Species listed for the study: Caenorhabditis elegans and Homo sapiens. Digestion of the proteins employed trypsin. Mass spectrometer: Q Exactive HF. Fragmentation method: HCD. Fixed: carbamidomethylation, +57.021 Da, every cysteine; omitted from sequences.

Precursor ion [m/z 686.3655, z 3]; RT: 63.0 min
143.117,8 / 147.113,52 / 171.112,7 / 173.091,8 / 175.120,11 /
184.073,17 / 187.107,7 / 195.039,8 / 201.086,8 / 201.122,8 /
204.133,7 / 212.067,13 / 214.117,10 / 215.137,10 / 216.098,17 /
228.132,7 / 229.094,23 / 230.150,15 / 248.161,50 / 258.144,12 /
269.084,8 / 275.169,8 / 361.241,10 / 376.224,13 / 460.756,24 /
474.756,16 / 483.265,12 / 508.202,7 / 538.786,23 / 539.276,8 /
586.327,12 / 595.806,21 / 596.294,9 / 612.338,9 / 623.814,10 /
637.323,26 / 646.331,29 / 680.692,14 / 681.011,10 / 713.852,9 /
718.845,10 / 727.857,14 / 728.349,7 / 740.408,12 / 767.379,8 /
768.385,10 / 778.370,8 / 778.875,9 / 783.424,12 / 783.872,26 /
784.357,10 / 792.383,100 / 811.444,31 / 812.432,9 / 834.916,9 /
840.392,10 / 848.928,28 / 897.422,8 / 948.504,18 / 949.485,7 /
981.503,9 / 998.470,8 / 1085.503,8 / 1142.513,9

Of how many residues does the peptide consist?
The peptide has 17 residues.

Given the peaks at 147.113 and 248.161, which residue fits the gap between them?
Gap: 101.048 | Match: threonine (T) | Residue mass: 101.048

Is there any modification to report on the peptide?
No modification to report.

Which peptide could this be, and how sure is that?
LNRVEQAHQNTYELITK
Probability: 0.99

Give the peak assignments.
792.383 -> b13++ | 147.113 -> y1 | 248.161 -> y2 | 811.444 -> b7 | 646.331 -> b11++ | 848.928 -> b14++ | 637.323 -> b11-H2O++ | 783.872 -> b13-NH3++ | 538.786 -> b9++ | 595.806 -> b10++ | 948.504 -> b8 | 216.098 -> int. NT | 474.756 -> b8++ | 230.150 -> y2-H2O | 727.857 -> b12++ | 680.692 -> prec-NH3+++ | 740.408 -> b6 | 361.241 -> y3 | 508.202 -> int. NTYE | 228.132 -> b2